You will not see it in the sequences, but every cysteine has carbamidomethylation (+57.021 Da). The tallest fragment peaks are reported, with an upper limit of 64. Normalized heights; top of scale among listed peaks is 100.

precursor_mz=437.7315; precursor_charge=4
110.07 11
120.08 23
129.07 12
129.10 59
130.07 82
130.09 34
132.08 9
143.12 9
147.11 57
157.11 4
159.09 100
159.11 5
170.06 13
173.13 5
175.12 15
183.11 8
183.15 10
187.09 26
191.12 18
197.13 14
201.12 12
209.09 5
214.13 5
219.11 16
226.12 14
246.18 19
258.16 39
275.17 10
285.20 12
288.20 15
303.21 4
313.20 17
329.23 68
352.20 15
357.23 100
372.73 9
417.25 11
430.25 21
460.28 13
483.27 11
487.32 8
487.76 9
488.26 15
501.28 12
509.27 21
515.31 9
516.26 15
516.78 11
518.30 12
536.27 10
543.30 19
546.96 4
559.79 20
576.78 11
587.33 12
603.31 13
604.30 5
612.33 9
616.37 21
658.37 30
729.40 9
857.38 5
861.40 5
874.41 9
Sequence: RTVWSSGDDKEQLVK - almost certain, 99%
Modified residues: none
Calculated mass: 1746.8901 Da
Precursor error: +3.9 ppm
Matched intensity: 52%
Cleavages seen: 11 of 14
Organism: Homo sapiens
Measured neutral mass: 1746.897 Da
Ion assignments: 147.11 (y1), 246.18 (y2), 487.32 (y4), 616.37 (y5), 372.73 (y6^2+), 430.25 (y7^2+), 487.76 (y8^2+), 559.79 (y10^2+), 603.31 (y11^2+), 258.16 (b2), 357.23 (b3), 543.30 (b4), 129.10 (y1-H2O), 130.09 (y1-NH3), 612.33 (b5-H2O), 329.23 (a3), 515.31 (a4), 173.13 (int(TV-CO)), 183.11 (int(TV-H2O)), 201.12 (int(TV)), 159.09 (Imm-W)

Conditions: The sample comes from Homo sapiens. Ion dissociation was performed by HCD.